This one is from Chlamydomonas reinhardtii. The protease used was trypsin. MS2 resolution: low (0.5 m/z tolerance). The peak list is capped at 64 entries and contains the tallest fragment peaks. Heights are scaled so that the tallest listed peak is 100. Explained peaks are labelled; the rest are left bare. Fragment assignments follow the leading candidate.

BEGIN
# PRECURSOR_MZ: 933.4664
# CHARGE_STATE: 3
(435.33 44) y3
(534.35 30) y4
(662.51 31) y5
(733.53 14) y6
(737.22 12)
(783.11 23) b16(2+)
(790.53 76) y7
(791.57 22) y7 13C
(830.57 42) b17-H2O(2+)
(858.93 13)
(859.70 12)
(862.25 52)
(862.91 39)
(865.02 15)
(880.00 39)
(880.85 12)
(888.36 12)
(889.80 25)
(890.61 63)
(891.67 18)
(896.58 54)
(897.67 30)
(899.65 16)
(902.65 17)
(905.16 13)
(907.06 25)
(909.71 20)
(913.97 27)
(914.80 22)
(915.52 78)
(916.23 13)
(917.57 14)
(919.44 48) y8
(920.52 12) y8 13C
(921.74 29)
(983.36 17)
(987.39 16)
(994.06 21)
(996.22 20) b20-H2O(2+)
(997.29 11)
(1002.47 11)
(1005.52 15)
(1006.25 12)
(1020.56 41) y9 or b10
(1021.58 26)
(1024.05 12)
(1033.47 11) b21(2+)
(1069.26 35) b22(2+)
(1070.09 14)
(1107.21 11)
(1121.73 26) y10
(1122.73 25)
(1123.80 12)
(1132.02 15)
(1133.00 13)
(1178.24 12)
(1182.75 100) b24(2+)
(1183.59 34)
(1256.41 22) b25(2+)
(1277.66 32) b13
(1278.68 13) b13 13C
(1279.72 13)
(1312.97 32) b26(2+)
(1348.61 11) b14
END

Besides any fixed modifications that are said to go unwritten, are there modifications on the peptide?
Yes. What should be reported: carbamidomethylation on C1.

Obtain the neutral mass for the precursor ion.
(m/z − 1.00728) × 3 = 2797.377 Da.

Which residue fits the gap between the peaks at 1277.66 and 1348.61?
It works out to 70.95, which fits alanine (A) (residue mass 71.04).

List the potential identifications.
C[Carbamidomethyl]GTTVSATEISAVADTLTTEGAQVFLR (prob. 0.99)

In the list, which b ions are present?
b13, b14, b16, b21, b22, b24, b25 and b26.

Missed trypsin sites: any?
None.

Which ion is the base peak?
The signal at m/z 1182.75 corresponds to b24(2+), namely the first 24 residues (CGTTVSATEISAVADTLTTEGAQV), charge 2+.

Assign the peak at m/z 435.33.
mz=435.33; ion=y3; description=the last 3 residues (FLR), charge 1+